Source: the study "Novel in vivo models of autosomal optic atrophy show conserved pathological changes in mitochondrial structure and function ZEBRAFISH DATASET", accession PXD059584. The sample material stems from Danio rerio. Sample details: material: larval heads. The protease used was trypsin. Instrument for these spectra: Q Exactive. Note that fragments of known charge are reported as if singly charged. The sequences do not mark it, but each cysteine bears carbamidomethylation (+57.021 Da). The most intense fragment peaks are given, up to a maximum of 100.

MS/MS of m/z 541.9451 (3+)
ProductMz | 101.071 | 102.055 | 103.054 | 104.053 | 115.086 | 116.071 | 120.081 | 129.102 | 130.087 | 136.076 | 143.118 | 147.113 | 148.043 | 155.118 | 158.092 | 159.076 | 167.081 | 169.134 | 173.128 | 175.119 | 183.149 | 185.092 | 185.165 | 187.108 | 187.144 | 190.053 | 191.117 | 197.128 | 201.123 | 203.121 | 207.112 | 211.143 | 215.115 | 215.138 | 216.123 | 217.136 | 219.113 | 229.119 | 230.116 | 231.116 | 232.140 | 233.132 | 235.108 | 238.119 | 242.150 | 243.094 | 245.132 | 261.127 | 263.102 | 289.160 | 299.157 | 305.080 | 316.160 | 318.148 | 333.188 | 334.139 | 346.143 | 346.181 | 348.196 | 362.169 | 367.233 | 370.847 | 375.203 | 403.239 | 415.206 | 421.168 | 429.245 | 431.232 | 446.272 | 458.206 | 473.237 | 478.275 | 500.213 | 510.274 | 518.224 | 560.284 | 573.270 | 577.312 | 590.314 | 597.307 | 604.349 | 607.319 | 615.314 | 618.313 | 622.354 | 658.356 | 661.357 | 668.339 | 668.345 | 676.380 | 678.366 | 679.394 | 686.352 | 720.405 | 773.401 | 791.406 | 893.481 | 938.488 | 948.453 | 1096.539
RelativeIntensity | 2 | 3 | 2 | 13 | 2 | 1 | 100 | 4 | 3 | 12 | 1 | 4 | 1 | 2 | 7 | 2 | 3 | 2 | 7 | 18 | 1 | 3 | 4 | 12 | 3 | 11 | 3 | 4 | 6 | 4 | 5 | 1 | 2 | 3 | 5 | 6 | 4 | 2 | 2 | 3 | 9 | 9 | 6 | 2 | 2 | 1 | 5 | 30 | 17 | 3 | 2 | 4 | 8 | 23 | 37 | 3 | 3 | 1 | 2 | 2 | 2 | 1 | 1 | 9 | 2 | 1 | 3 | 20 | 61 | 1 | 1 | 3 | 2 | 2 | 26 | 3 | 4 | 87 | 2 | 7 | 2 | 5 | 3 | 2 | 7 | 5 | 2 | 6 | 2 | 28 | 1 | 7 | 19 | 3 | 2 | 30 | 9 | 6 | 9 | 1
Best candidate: M(+15.99)LGLPSAFDVMLTGR
Posterior probability: 99%
Mass error: -1.6 ppm; Explained intensity: 80%; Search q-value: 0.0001; Protein's organism: Danio rerio; Precursor neutral mass: 1622.813 Da
Identified fragments: y1 (175.119), y2 (232.140), y3 (333.188), y4 (446.272), y5 (577.312), y5 2+ (289.160), y6 (676.380), y7 (791.406), y10 (1096.539), y11 2+ (597.307), b2 (261.127), b3 (318.148), b4 (431.232), b6 (615.314), b7 (686.352), b9 (948.453), y1-NH3 (158.092), y2-NH3 (215.115), y3-NH3 (316.160), y4-NH3 (429.245), y5-NH3 (560.284), y7-H2O (773.401), b2-CH4SO (197.128), b4-CH4SO (367.233), b5-H2O (510.274), b7-CH4SO (622.354), b7-H2O (668.345), a2 (233.132), a4 (403.239), a7 (658.356), internal SA (159.076), internal PS-H2O (167.081), internal LP-CO (183.149), internal PS (185.092), internal LT-CO (187.144), internal AF-CO (191.117), internal VM-CO (203.121), internal LP (211.143), internal LT (215.138), internal ML-CO (217.136), internal AF (219.113), internal VM (231.116), internal FD-CO (235.108), internal ML (245.132), internal FD (263.102), internal AFD (334.139), internal DVM (346.143), internal MLT (346.181), internal FDV (362.169), internal SAFD (421.168), internal PSAFD (518.224), immonium M (104.053), immonium F (120.081)